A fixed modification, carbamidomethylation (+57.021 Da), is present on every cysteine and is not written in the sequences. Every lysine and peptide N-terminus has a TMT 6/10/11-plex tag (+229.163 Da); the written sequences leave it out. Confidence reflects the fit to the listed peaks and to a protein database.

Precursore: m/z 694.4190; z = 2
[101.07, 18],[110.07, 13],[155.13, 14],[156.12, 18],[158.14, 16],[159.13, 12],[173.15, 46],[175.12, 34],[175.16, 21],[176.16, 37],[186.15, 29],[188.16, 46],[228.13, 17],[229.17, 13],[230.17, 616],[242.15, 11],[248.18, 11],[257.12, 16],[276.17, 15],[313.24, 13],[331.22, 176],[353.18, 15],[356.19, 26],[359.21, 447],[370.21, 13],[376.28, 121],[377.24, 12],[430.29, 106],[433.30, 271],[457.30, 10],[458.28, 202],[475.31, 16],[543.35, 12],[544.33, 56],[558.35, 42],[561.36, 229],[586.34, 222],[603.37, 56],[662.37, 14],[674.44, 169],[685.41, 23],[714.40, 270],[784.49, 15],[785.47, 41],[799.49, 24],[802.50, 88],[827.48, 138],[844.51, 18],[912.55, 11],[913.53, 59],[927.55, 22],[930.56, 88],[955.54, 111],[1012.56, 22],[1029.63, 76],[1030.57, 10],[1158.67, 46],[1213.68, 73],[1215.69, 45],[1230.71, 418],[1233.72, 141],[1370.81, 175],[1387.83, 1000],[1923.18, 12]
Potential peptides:
#1 EVQQLQGK - very strong, 99%
Error: -0.2 ppm
Matched intensity: 77%
Bond coverage: 7 of 7
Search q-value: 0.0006
Ions assigned: 1387.83 (parent) | 230.17 (whole tag) | 359.21 (b1) | 433.30 (y2) | 714.40 (b4) | 561.36 (y3) | 586.34 (b3) | 458.28 (b2) | 331.22 (a1) | 674.44 (y4) | 827.48 (b5) | 376.28 (y1) | 955.54 (b6) | 430.29 (a2) | 802.50 (y5) | 930.56 (y6) | 1029.63 (y7) | 913.53 (y6-NH3) | 544.33 (y3-NH3) | 558.35 (a3) | 785.47 (y5-NH3) | 356.19 (int VQQ) | 799.49 (a5) | 685.41 (parent-H2O^2) | 927.55 (a6) | 1012.56 (b7) | 101.07 (imm(Q)) | 228.13 (int VQ) | 257.12 (int QQ) | 370.21 (int QQL) | 543.35 (y3-H2O) | 242.15 (int QL)

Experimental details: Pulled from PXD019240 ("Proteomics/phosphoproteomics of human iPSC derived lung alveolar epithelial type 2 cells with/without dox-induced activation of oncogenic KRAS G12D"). The sample analysed here came from Homo sapiens. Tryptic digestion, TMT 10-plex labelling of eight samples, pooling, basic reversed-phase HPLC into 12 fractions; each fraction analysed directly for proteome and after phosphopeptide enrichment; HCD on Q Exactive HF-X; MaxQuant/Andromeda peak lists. Sample conditions: strain: iPSC line with NKX2-1 GFP and SFTPC tdTomato reporters; material: iPSC-derived alveolar epithelial type 2 cells; genotype: doxycycline-inducible KRAS G12D in AAVS1; extract: whole proteome; tmt mix: doxycycline vs vehicle. Digestion enzyme: trypsin. Instrument: Q Exactive HF-X. The software merged each recognised isotope cluster into one peak at charge 1.